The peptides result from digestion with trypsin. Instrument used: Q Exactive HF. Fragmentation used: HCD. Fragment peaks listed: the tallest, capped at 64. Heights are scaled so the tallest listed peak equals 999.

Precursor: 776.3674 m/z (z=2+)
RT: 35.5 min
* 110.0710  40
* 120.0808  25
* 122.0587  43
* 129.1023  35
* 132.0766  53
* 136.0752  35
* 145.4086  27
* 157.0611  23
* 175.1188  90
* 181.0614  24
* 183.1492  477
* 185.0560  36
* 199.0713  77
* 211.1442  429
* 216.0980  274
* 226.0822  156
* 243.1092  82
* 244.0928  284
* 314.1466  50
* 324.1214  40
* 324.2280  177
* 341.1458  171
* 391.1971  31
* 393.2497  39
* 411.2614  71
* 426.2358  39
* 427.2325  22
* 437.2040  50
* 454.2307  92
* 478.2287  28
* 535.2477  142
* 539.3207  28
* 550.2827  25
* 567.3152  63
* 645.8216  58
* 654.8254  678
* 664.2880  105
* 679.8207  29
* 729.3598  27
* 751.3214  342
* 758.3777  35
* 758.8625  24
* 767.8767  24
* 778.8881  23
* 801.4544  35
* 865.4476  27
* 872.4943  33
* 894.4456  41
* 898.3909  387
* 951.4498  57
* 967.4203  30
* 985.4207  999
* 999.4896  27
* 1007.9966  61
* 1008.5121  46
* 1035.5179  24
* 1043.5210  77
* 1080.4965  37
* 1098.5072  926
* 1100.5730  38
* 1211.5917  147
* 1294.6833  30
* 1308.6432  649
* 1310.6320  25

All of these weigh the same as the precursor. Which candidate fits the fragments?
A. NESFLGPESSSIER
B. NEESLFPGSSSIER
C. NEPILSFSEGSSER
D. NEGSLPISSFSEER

Option: C; peptide: NEPILSFSEGSSER.

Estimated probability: 0.99
Peak annotations: imm. F (120.08) | y1 (175.12) | int. PI-28 (183.15) | int. PI (211.14) | a2 (216.10) | b2-18 (226.08) | b2 (244.09) | b3-17 (324.12) | int. PIL (324.23) | b3 (341.15) | y3 (391.20) | int. PILS (411.26) | a4 (426.24) | b4-17 (437.20) | b4 (454.23) | y4 (478.23) | y5 (535.25) | a5 (539.32) | b5-17 (550.28) | b5 (567.32) | y12-18^2+ (645.82) | y12^2+ (654.83) | y6 (664.29) | y7 (751.32) | y8 (898.39) | y9-18 (967.42) | y9 (985.42) | y10-18 (1080.50) | y10 (1098.51) | y11 (1211.59) | y12 (1308.64)
Probable co-eluting peptide: NQALNTDNYGHDLASVQALQR (3+), giving b2 (243.11) | b3 (314.15) | b4 (427.23) | y7 (801.45) | y8 (872.49) | y12 (1294.68)